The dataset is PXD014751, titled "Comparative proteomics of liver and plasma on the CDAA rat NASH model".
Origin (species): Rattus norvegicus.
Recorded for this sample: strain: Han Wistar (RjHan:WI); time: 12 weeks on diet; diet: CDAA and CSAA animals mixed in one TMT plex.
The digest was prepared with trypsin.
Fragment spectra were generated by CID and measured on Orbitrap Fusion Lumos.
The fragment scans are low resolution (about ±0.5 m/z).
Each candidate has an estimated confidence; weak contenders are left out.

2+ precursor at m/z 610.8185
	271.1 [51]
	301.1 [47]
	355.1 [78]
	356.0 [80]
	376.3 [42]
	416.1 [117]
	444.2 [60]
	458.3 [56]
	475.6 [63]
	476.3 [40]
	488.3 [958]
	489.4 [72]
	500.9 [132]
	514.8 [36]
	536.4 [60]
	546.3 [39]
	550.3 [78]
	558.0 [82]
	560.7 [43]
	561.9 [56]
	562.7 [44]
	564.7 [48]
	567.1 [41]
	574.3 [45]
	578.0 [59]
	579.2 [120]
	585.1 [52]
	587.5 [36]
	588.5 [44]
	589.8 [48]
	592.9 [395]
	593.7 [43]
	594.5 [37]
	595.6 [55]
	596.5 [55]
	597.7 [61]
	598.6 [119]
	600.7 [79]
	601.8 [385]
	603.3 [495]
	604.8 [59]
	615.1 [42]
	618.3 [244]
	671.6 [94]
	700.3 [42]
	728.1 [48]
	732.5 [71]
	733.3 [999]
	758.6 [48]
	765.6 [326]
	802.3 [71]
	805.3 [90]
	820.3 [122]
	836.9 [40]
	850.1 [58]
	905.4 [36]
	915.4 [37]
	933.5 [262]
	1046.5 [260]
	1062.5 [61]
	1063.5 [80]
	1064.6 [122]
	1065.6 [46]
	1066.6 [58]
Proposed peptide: (+229.16)-GESDDSILR 99%
PTMs: a TMT 6/10/11-plex tag on the N-terminus; Formula: C47[13C]4H86N13[15N]O20; Intensity explained: 54%; Cleavages seen: 6 of 8; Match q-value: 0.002; Order not shown by the fragments: G1-E2, S3-D4
Assigned peaks: b2 416.1 | y4 488.3 | y4 isotope 489.4 | precursor-H2O++ 601.8 | y5 603.3 | b4 618.3 | y6-H2O 700.3 | b5 733.3 | b6-H2O 802.3 | y7 805.3 | b6 820.3 | a7 905.4 | b7-H2O 915.4 | b7 933.5 | b8 1046.5